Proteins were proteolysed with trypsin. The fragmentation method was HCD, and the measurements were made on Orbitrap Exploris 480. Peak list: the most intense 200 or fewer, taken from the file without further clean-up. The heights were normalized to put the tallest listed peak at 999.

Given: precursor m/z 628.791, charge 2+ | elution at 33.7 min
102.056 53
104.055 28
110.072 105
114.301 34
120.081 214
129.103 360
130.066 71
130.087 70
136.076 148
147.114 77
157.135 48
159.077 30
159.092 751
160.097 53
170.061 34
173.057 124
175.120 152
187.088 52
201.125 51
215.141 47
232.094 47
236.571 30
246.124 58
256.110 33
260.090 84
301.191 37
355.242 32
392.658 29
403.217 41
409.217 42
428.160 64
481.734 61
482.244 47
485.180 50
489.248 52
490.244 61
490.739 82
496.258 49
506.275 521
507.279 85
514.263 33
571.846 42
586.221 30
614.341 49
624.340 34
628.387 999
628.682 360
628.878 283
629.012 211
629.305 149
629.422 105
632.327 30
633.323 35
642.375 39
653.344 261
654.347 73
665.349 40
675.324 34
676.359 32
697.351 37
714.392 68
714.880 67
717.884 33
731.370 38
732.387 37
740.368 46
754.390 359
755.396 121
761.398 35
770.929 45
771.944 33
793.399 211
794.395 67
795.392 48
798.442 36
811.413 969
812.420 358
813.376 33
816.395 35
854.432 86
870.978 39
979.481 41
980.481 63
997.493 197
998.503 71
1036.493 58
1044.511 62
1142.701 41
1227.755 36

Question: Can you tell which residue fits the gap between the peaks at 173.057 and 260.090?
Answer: Gap: 87.033 | Match: serine (S) | Residue mass: 87.032

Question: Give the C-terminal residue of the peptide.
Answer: Residue: arginine (R).

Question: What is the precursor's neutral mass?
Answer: 1255.567 Da, found by subtracting 1.00728 from the m/z and multiplying the difference by 2.

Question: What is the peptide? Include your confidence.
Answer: DGSWGTFPSFR
Match confidence: 99%
Could also be: none found

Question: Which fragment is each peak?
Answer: immonium F at 120.081, internal-GT at 159.077, immonium W at 159.092, immonium W M+1 at 160.097, b2 at 173.057, y1 at 175.120, a3 at 232.094, b3 at 260.090, y3 at 409.217, b4-18 at 428.160, b5-18 at 485.180, y4-17 at 489.248, y8-18^2 at 490.244, y8-17^2 at 490.739, y4 at 506.275, y4 M+1 at 507.279, y5 at 653.344, y5 M+1 at 654.347, y6 at 754.390, y6 M+1 at 755.396, y7-18 at 793.399, y7-18 M+1 at 794.395, y7-18 M+2 at 795.392, y7 at 811.413, y7 M+1 at 812.420, y8-18 at 979.481, y8 at 997.493, y8 M+1 at 998.503

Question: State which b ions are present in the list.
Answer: b2 and b3.

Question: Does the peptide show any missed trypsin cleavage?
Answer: No.

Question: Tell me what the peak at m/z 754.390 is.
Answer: m/z 754.390 corresponds to y6, i.e. the last 6 residues (TFPSFR), charge 1+.

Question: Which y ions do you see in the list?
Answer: y1, y3, y4, y5, y6, y7 and y8.